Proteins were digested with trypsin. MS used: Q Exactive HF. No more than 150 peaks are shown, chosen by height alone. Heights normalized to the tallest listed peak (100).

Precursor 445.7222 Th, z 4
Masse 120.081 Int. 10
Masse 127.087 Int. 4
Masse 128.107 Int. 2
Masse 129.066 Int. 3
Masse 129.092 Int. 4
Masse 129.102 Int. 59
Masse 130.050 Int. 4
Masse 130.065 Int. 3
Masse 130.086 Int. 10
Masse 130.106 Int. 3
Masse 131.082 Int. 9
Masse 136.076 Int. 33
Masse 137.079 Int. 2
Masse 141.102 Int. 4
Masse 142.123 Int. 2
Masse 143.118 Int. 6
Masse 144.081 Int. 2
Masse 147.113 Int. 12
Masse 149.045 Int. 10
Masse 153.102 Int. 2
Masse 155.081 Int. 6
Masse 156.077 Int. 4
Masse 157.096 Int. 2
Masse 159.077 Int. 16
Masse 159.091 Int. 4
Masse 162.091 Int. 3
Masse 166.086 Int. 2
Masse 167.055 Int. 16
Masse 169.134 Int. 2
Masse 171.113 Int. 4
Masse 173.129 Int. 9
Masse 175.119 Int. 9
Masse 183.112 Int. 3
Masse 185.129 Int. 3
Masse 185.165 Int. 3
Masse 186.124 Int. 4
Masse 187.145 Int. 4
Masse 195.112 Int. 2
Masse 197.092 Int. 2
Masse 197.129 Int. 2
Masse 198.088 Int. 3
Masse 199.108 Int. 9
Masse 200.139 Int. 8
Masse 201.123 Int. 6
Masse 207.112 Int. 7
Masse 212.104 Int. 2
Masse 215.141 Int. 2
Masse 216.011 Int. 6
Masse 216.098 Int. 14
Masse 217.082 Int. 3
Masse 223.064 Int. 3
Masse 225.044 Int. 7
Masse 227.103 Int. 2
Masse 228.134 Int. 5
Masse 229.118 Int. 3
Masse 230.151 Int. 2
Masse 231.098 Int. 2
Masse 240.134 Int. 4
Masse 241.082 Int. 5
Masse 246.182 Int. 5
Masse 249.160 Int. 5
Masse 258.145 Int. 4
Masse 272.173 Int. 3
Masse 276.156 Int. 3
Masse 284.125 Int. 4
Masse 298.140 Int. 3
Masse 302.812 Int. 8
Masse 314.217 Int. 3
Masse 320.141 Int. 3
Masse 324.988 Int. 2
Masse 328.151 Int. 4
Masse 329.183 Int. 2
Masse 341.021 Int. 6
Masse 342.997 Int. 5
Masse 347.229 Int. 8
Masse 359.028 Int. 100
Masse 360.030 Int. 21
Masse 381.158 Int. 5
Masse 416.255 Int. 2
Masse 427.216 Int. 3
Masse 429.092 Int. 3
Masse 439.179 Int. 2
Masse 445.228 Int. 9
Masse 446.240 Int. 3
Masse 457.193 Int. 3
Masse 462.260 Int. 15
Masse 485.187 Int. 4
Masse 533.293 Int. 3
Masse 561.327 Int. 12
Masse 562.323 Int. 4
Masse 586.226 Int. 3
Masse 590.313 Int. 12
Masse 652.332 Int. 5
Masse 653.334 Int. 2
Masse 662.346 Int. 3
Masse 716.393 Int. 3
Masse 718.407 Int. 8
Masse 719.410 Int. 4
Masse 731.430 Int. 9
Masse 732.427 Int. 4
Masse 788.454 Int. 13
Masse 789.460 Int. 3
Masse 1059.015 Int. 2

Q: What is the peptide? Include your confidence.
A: TPEEEEAYIKGKEEK (prob. 99%)

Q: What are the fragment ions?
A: 147.113 y1, 276.156 y2, 533.293 y4, 590.313 y5, 718.407 y6, 416.255 y7^2, 662.346 y11^2, 199.108 b2, 328.151 b3, 457.193 b4, 586.226 b5, 129.102 y1-H2O, 130.086 y1-NH3, 258.145 y2-H2O, 130.065 y2-NH3^2, 439.179 b4-H2O, 171.113 a2, 136.076 imm(Y), 137.079 imm(Y) M+1, 719.410 y6 M+1

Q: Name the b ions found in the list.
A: b2, b3, b4 and b5.

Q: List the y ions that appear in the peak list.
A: y1, y2, y4, y5, y6, y7 and y11.

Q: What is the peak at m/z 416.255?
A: m/z 416.255 is y7^2: the last 7 residues (IKGKEEK), charge 2+.